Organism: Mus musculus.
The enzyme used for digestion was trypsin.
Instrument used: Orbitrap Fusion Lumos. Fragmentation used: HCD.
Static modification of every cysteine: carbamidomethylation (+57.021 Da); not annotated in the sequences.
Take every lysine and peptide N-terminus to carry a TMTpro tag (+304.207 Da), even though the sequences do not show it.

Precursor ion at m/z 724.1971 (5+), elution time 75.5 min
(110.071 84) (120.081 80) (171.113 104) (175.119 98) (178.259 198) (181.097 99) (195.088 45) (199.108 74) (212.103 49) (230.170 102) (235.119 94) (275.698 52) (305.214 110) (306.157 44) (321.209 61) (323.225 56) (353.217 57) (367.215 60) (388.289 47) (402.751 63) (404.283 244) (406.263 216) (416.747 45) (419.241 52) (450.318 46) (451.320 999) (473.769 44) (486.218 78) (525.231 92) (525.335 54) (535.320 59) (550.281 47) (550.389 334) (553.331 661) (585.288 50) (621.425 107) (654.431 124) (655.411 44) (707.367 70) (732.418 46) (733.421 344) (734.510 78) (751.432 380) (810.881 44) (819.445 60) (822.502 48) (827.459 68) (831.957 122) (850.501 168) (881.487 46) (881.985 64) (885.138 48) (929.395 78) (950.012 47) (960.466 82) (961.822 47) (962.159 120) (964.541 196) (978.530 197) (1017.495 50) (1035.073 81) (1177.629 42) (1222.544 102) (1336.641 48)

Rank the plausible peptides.
1. TFPTVNPTTGEVIGHVAEGDRADVDLAVK - very high, 99%

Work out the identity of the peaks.
Imm-H	110.07
Imm-F	120.08
int IG	171.11
int PT-H2O	181.10
int GH	195.09
int PT	199.11
int NP	212.10
y2^2+	275.70
tag ion	305.21
b1	406.26
y1	451.32
int PTTGE	486.22
a2	525.34
b2-H2O	535.32
y2	550.39
b2	553.33
int PTTGEV	585.29
y3	621.43
b4-H2O	733.42
y4	734.51
b4	751.43
a5	822.50
y13^2+	831.96
b5	850.50
y14^2+	881.49
y14^2+ 13C	881.99
y23^3+	885.14
y15^2+	950.01
b25^3+	961.82
b25^3+ 13C	962.16
b6	964.54
y16^2+	978.53
y17^2+	1035.07
y20^2+	1177.63

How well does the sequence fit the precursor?
Calculation gives m/z 724.1952, hence an error of +2.7 ppm.